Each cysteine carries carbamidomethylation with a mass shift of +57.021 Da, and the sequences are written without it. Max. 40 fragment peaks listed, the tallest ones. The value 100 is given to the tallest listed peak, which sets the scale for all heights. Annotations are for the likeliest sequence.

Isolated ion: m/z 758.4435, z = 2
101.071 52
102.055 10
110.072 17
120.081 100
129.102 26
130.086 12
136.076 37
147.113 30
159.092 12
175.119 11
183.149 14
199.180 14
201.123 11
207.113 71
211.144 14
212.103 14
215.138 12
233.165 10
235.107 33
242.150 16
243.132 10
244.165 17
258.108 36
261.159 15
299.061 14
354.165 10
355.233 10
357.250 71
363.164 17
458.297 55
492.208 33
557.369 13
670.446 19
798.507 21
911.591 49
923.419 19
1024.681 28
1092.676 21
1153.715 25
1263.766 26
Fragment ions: y1 (147.11), y3 (357.25), y4 (458.30), y5 (557.37), y6 (670.45), y7 (798.51), y8 (911.59), y9 (1024.68), y10 (1153.72), b2 (235.11), b3 (363.16), b4 (492.21), y1-H2O (129.10), y1-NH3 (130.09), y11-H2O (1263.77), a2 (207.11), int. PI-CO (183.15), int. VT (201.12), int. PI (211.14), int. EI-CO (215.14), int. LQ (242.15), int. EI (243.13), int. QE (258.11), int. ILQ (355.23), Imm-Q (101.07), Imm-E (102.06), Imm-F (120.08)
ID: SFQEILQLVTPIK - 0.99
Modifications: none
Theoretical neutral mass: 1514.8708 Da
Precursor error: +1.1 ppm
Cleavages seen: 10 of 12
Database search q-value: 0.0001
Source protein: Protein MON2 homolog (mon2, A0A8M9P6K6)
Protein positions: 1158-1170
Species: Danio rerio
Observed mass: 1514.872 Da

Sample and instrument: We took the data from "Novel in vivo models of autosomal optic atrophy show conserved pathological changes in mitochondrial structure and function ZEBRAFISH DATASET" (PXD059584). The specimen is from Danio rerio. Conditions of this sample: material: larval heads. The protease used was trypsin. Instrument of acquisition: Q Exactive. Charge deconvolution was applied to those fragments whose charge was readable.